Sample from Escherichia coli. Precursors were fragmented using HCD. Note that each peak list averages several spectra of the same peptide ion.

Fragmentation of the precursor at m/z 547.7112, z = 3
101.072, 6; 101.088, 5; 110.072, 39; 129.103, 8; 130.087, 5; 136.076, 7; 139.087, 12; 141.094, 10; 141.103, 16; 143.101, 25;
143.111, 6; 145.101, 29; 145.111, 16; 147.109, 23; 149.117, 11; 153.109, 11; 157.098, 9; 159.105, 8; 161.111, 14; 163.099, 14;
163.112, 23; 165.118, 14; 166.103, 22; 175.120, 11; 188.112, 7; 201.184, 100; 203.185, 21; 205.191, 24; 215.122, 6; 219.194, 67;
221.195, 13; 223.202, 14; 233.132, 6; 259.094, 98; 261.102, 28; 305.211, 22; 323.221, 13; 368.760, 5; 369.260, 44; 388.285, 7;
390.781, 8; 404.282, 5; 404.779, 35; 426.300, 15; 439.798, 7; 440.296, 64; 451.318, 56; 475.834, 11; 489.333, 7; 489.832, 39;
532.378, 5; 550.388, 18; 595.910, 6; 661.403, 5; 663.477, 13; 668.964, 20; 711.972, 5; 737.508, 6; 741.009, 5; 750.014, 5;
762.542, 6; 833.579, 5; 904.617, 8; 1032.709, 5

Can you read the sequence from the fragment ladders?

Since the precursor at m/z 547.7112 has charge 3+, its neutral mass is 1640.112 Da.

Stepping through the y ions from the C-terminus, beginning from water plus a proton (19.018):
y1 451.318: +432.300 = K(+304.21)
y2 550.388: +99.070 = V
y3 663.477: +113.089 = L/I
y4 762.542: +99.065 = V
y5 833.579: +71.037 = A
y6 904.617: +71.038 = A
Interval from the last y ion to the full peptide (MH+): 736.50 = K(+304.21) with the terminal +304.21

The matched peptide reads [+304.2054]-K[+304.2054]AAVLVK[+304.2054] and has a calculated mass of 1640.112 Da. The ladders do not distinguish L from I.

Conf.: almost certain, 99%
Ions assigned: 305.211 [whole tag] | 369.260 [b1^2+] | 404.779 [b2^2+] | 440.296 [b3^2+] | 451.318 [y1] | 489.832 [b4^2+] | 532.378 [y2-H2O] | 550.388 [y2] | 595.910 [b6^2+] | 663.477 [y3] | 737.508 [b1] | 762.542 [y4] | 833.579 [y5] | 904.617 [y6]